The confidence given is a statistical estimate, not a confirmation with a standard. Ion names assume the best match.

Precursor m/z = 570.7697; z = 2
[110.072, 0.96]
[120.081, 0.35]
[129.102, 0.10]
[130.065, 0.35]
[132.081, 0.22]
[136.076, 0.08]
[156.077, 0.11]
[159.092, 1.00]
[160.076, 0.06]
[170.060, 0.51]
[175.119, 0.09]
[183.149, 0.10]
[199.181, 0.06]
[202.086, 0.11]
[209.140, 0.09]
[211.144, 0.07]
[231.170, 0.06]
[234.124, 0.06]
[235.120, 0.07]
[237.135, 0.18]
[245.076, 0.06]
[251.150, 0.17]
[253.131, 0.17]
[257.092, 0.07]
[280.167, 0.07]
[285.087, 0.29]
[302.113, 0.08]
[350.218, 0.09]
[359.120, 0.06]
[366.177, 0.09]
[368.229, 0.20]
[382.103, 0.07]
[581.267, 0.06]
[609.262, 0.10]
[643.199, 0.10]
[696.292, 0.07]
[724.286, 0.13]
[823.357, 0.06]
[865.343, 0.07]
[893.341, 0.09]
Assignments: y2 +VL at 231.170, y3 +H at 368.229, b2 +WD at 302.113, y3-18 at 350.218, b5-17 at 643.199, b7-17 at 893.341, int DNE at 359.120, int DLH at 366.177, imm(H) at 110.072, imm(W) at 159.092
Leading candidate: WDNEDLHVL
Match confidence: probable
Modifications: none | Elemental formula: C51H73N13O17 | Matched intensity: 40%

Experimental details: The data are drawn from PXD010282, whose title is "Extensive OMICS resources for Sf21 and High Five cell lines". The study's record names Spodoptera frugiperda and Trichoplusia ni. Sample conditions: strain: Sf21; material: cells; extract: tryptic peptides, high pH reversed-phase prefractionated; method: MaxQuant Andromeda peak list, HCD FTMS. Cleaved with trypsin. The peak lists were processed by MaxQuant, which moves fragments of known charge to their 1+ m/z.